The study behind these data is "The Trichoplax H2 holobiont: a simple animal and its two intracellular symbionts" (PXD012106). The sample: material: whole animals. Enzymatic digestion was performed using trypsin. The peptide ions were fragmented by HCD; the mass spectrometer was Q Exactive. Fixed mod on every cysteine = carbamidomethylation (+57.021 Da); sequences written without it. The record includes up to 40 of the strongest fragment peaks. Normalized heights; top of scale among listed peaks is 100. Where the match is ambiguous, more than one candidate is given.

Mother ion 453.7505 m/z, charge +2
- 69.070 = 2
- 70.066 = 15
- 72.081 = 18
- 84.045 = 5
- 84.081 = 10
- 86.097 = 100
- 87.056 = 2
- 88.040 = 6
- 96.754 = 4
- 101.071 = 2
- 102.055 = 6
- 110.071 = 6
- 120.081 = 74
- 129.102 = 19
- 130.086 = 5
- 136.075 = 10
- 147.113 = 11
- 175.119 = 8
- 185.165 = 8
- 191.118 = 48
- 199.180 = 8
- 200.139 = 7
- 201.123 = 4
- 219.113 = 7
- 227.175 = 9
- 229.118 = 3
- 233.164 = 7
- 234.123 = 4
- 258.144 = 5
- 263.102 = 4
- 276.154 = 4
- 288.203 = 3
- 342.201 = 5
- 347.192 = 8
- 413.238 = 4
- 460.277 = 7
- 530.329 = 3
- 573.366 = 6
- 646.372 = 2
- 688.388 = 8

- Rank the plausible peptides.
  #1 AFDLLAEK, probability 0.99

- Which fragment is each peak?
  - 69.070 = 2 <?>
- 70.066 = 15 <?>
- 72.081 = 18 <?>
- 84.045 = 5 <E-18 immonium>
- 84.081 = 10 <K-17 immonium>
- 86.097 = 100 <L/I immonium>
- 87.056 = 2 <?>
- 88.040 = 6 <D immonium>
- 96.754 = 4 <?>
- 101.071 = 2 <?>
- 102.055 = 6 <E immonium>
- 110.071 = 6 <?>
- 120.081 = 74 <F immonium>
- 129.102 = 19 <y1-18>
- 130.086 = 5 <y1-17>
- 136.075 = 10 <?>
- 147.113 = 11 <y1>
- 175.119 = 8 <?>
- 185.165 = 8 <?>
- 191.118 = 48 <a2>
- 199.180 = 8 <LL-28 internal>
- 200.139 = 7 <?>
- 201.123 = 4 <DL-28 internal>
- 219.113 = 7 <b2>
- 227.175 = 9 <LL internal>
- 229.118 = 3 <DL internal>
- 233.164 = 7 <?>
- 234.123 = 4 <?>
- 258.144 = 5 <y2-18>
- 263.102 = 4 <FD internal>
- 276.154 = 4 <y2>
- 288.203 = 3 <?>
- 342.201 = 5 <DLL internal>
- 347.192 = 8 <y3>
- 413.238 = 4 <DLLA internal>
- 460.277 = 7 <y4>
- 530.329 = 3 <?>
- 573.366 = 6 <y5>
- 646.372 = 2 <?>
- 688.388 = 8 <y6>

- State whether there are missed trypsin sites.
  The peptide contains none.

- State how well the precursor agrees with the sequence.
  Taking 453.7502 as the calculated m/z, the error equals +0.7 ppm.